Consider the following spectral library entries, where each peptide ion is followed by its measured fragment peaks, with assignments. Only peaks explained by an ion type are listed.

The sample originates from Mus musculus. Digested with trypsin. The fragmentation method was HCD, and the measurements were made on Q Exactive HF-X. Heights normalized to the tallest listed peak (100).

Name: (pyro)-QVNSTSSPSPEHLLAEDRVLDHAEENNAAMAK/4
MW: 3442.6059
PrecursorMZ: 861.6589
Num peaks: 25
325.150 95 b3
349.189 16 y3
394.173 37 b4-H2O
412.182 41 b4
495.218 59 b5-H2O
513.235 10 b5
582.247 16 b6-H2O
719.356 10 y7
834.901 14 y15^2+
848.401 22 y8
858.420 53 y23^3+
887.423 16 y24^3+
888.412 15 b17^2+
919.784 100 y25^3+
948.788 63 y26^3+
966.462 14 b18^2+
977.435 17 y9
977.795 69 y27^3+
992.453 36 y18^2+
1011.479 56 y28^3+
1040.475 22 y29^3+
1048.992 27 y19^2+
1174.068 17 y21^2+
1185.520 32 y11
1287.124 23 y23^2+
Assignment confidence: confident

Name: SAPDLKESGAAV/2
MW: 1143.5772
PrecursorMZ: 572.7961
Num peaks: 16
84.045 20 immonium E-H2O
84.081 100 immonium K-NH3
86.097 96 immonium L/I
102.055 18 immonium E
118.086 46 y1
131.082 54 a2
159.076 34 b2
171.113 16 y2-H2O
189.123 53 y2
216.098 10 internal SGA
326.171 12 internal PDL
493.761 64 y10^2+
533.261 13 y6
661.349 10 y7
774.430 20 y8
986.514 15 y10
Assignment confidence: confident

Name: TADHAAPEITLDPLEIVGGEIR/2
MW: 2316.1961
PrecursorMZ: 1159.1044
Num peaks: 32
209.105 5 internal HA
280.141 4 internal HAA
288.203 5 y2
324.131 5 internal ADH
395.167 6 internal ADHA
397.185 12 a4
425.178 19 b4
468.221 14 a5
478.207 7 b5-H2O
496.216 64 b5
531.298 7 y5
539.258 14 a6
549.242 14 b6-H2O
567.253 100 b6
630.358 5 y6
669.343 4 internal PEITLD
743.448 7 y7
793.347 7 b8
906.430 10 b9
1007.487 5 b10
1015.556 5 y19^2+
1082.622 85 y10
1150.111 5 prec-H2O^2+
1197.636 11 y11
1217.574 3 b12-H2O
1235.593 20 b12
1310.739 6 y12
1411.781 19 y13
1524.864 6 y14
1750.966 96 y16
1822.005 31 y17
1893.051 12 y18
Assignment confidence: confident